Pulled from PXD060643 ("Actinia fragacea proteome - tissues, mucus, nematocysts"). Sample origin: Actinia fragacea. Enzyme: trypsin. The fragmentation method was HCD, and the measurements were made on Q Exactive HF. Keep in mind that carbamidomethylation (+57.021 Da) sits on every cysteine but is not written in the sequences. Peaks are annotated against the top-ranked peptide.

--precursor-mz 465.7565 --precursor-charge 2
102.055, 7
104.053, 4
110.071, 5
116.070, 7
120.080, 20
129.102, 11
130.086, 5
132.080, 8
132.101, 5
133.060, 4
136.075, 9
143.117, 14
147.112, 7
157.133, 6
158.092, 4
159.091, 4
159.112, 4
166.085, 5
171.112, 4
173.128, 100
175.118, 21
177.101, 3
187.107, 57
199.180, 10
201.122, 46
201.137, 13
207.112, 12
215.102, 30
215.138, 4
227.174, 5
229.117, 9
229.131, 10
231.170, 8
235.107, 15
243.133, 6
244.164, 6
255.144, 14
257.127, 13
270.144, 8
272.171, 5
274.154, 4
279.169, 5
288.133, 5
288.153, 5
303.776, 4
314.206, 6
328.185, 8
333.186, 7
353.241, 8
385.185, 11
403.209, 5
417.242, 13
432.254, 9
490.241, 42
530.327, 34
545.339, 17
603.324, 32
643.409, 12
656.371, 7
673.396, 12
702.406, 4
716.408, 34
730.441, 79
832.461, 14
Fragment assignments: [(104.053, "imm. M"), (158.092, "y1-NH3"), (175.118, "y1"), (187.107, "a2"), (215.102, "b2"), (255.144, "y2-NH3"), (272.171, "y2"), (314.206, "int LLS"), (328.185, "b3"), (403.209, "y3"), (490.241, "y4"), (603.324, "y5"), (716.408, "y6")]
Peptide call: DVLLSMPR (secure)
Modified residues: none
Chemical formula: C40H71N11O12S
Bond coverage: 6 of 7
Measured neutral mass: 929.498 Da